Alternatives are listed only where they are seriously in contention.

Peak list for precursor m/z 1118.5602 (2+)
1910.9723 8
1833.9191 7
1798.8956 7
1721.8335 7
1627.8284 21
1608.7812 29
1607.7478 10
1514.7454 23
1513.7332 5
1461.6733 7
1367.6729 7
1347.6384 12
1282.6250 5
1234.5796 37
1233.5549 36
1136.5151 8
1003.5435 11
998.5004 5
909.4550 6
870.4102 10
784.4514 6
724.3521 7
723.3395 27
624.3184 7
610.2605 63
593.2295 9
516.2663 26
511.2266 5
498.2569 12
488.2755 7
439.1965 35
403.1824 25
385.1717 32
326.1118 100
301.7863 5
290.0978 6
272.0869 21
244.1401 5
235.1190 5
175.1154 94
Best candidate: DSSILIFNLPHEFIGNIC[Trioxidation]R
P(correct): 90%
PTMs: trioxidation on C18
Calculated mass: 2235.0994 Da
Matched intensity: 60%
Backbone bonds with an ion: 11 of 18
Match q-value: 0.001
From protein: Glycerol-3-phosphate dehydrogenase [NAD(+)] (SMACR_01427, A0A8S8ZVL7)
Species: Sordaria macrospora
Precursor neutral mass: 2235.106 Da
Matched peaks:
1910.9723 8 = b17
1833.9191 7 = y15
1798.8956 7 = unassigned
1721.8335 7 = unassigned
1627.8284 21 = unassigned
1608.7812 29 = unassigned
1607.7478 10 = y13
1514.7454 23 = unassigned
1513.7332 5 = unassigned
1461.6733 7 = unassigned
1367.6729 7 = unassigned
1347.6384 12 = unassigned
1282.6250 5 = unassigned
1234.5796 37 = unassigned
1233.5549 36 = y10
1136.5151 8 = y9
1003.5435 11 = b9
998.5004 5 = unassigned
909.4550 6 = unassigned
870.4102 10 = y7
784.4514 6 = unassigned
724.3521 7 = unassigned
723.3395 27 = y6
624.3184 7 = unassigned
610.2605 63 = y5
593.2295 9 = y5-17
516.2663 26 = b5
511.2266 5 = internal PHEF
498.2569 12 = b5-18
488.2755 7 = unassigned
439.1965 35 = y3
403.1824 25 = b4
385.1717 32 = b4-18
326.1118 100 = y2
301.7863 5 = unassigned
290.0978 6 = b3
272.0869 21 = b3-18
244.1401 5 = unassigned
235.1190 5 = internal PH
175.1154 94 = unassigned

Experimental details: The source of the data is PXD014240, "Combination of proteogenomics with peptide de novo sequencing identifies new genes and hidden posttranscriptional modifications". This one is from Sordaria macrospora. Experimental condition: strain: R19027 (wild type); genotype: wild type; genome: PRJNA391581; material: mycelium; time: 7 days; medium: BMM liquid medium; method: trypsin digestion, pH 8. The digestion used trypsin.